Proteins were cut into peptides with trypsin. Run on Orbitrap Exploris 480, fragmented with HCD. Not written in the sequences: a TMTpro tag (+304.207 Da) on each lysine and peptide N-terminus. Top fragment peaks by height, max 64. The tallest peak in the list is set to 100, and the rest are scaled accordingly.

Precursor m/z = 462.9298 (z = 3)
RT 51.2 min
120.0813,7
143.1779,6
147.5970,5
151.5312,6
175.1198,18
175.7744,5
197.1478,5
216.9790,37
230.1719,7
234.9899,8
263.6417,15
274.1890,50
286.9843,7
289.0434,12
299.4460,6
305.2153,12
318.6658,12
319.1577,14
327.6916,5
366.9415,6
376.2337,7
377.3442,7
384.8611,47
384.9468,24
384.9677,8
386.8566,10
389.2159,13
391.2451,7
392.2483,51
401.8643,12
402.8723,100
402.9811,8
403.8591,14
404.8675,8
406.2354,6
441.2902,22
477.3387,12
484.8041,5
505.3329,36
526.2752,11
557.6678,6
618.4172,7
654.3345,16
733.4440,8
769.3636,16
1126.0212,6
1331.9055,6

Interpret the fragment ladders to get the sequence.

Precursor: m/z 462.9298; charge: 3+; neutral mass: 1385.768 Da.

y ions read from the C-terminal end; the starting point is water plus a proton (19.018):
y1 175.1198: +156.1020 = R
y2 274.1890: +99.0692 = V
y3 389.2159: +115.0269 = D
y4 526.2752: +137.0593 = H
y5 654.3345: +128.0593 = Q
y6 769.3636: +115.0291 = D
Remaining mass between the last y ion and MH+: 617.41 = a gap of unknown composition

The b series goes from the N-terminus, and its starting value is a proton (1.007):
b1 392.2483: +391.2410 = S with the terminal +304.21
b2 505.3329: +113.0846 = L/I
b3 618.4172: +113.0843 = L/I
b4 733.4440: +115.0268 = D

The matched peptide is SILDQHDVR, calculated mass 1385.759 Da. The mass differences alone cannot distinguish L from I.

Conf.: secure, 99%
Assigned peaks: 175.1198 is y1, 263.6417 is y4^2, 274.1890 is y2, 305.2153 is tag ion, 318.6658 is y5-H2O^2, 319.1577 is y5-NH3^2, 389.2159 is y3, 392.2483 is b1, 477.3387 is a2, 505.3329 is b2, 526.2752 is y4, 618.4172 is b3, 654.3345 is y5, 733.4440 is b4, 769.3636 is y6